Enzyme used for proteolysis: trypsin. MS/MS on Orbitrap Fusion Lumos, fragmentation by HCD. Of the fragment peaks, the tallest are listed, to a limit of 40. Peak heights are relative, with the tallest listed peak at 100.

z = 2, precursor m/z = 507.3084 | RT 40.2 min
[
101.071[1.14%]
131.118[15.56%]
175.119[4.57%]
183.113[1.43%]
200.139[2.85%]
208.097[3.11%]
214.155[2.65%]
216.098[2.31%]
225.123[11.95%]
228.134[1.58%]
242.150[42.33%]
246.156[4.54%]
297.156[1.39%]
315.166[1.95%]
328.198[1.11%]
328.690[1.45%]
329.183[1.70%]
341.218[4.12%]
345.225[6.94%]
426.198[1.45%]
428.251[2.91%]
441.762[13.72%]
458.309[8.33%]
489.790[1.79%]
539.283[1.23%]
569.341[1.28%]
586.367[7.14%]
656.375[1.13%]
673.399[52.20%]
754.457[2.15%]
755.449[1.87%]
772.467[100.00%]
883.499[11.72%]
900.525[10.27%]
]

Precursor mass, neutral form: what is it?
The calculation (m/z − 1.00728) × 2 returns 1012.602 Da.

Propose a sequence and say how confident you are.
  IQVSQIVAR | 99%

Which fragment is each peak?
772.467 = y7 | 673.399 = y6 | 242.150 = b2 | 441.762 = y8-H2O++ | 225.123 = b2-NH3 | 883.499 = y8-NH3 | 900.525 = y8 | 458.309 = y4 | 586.367 = y5 | 345.225 = y3 | 175.119 = y1 | 246.156 = y2 | 341.218 = b3 | 428.251 = b4 | 200.139 = internal-QV-CO | 214.155 = a2 | 216.098 = internal-SQ | 754.457 = y7-H2O | 315.166 = internal-QVS | 329.183 = internal-SQI | 228.134 = internal-QV | 328.690 = y6-NH3++ | 297.156 = internal-QVS-H2O | 569.341 = y5-NH3 | 539.283 = b5-NH3 | 101.071 = immonium Q | 656.375 = y6-NH3 | 328.198 = y3-NH3

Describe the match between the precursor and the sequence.
The theoretical value, m/z 507.3087, yields a relative error of -0.7 ppm.

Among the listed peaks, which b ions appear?
b2, b3 and b4.

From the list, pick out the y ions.
y1, y2, y3, y4, y5, y6, y7 and y8.

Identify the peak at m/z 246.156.
The ion y2 gives the peak at m/z 246.156; it corresponds to the last 2 residues (AR), charge 1+.